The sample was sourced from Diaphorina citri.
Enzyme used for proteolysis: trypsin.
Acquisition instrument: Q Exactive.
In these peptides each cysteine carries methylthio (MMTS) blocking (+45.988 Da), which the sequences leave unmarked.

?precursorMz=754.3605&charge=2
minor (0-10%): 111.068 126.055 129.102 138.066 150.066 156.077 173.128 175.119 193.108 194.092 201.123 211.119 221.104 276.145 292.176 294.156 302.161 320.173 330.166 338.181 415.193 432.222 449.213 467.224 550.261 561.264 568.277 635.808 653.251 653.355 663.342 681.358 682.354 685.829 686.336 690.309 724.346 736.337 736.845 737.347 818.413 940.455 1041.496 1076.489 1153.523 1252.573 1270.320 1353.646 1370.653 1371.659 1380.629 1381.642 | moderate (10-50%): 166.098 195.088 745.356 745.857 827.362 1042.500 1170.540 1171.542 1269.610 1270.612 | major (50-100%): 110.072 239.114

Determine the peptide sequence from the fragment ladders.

The precursor, m/z 754.3605 with charge state 2+, has neutral mass 1506.706 Da.

With water plus a proton (19.018) as the starting point, the y ladder from the C-terminus reads:
y1 175.119: +156.101 = R
y3 432.222: +257.103 = a mass that would fit A + W, or E + Q
y4 561.264: +129.042 = E
y5 690.309: +129.045 = E
y6 827.362: +137.053 = H
y7 940.455: +113.093 = L/I
y8 1041.496: +101.041 = T
y9 1170.540: +129.044 = E
y10 1269.610: +99.070 = V
y11 1370.653: +101.043 = T
From: last y ion; to: whole peptide (MH+); difference: 137.06 = H

From a start of one proton (1.007), the b ions read from the N-terminal end:
b2 239.114: +238.107 = a mass that would fit H + T
b3 338.181: +99.067 = V
b4 467.224: +129.043 = E
b5 568.277: +101.053 = T
b6 681.358: +113.081 = L/I
b7 818.413: +137.055 = H
b9 1076.489: +258.076 = a mass that would fit E + E
Last b ion to whole peptide (MH+, less water): 413.21 = a gap, not read here

So far the sequence reads HTVETLHEE<257.103>R, with masses in place of the unread parts. L = Leu or Ile.

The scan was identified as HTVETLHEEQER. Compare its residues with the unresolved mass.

257.103 = QE (calculated 257.101)
Whole peptide: calculated 1506.706 Da, measured 1506.706.

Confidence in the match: confident, 99%
Annotated peaks: immonium H 110.072, int TV-CO 173.128, y1 175.119, int TV 201.123, a2 211.119, b2-H2O 221.104, b2 239.114, b3-H2O 320.173, int TVE 330.166, b3 338.181, y3-NH3 415.193, y3 432.222, b4-H2O 449.213, b4 467.224, b5-H2O 550.261, y4 561.264, b5 568.277, b6-H2O 663.342, b6 681.358, y11(2+) 685.829, y5 690.309, precursor-H2O(2+) 745.356, precursor-NH3(2+) 745.857, b7 818.413, y6 827.362, y7 940.455, y8 1041.496, y8 M+1 1042.500, b9 1076.489, y9-NH3 1153.523, y9 1170.540, y9 M+1 1171.542, y10-NH3 1252.573, y10 1269.610, y10 M+1 1270.612, y11-NH3 1353.646, y11 1370.653, y11 M+1 1371.659